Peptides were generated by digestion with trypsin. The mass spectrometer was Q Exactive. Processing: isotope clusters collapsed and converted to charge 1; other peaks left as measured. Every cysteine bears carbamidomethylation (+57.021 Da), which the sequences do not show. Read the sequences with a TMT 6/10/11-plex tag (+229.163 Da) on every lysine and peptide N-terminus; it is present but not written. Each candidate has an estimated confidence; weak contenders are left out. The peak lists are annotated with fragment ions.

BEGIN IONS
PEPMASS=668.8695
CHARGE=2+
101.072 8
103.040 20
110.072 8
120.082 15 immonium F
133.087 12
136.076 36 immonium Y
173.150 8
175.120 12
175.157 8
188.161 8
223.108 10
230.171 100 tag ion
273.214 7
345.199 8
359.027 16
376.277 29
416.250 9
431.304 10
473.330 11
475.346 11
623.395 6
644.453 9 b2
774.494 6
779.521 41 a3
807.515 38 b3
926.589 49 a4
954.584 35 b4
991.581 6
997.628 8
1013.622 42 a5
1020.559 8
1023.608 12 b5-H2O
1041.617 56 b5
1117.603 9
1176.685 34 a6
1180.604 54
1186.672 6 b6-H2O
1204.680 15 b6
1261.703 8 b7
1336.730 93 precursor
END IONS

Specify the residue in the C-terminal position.
Glycine (G)

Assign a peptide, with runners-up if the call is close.
1. KGYFSYGG	98%

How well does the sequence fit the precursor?
Error +1.2 ppm vs. calculated m/z 668.8687.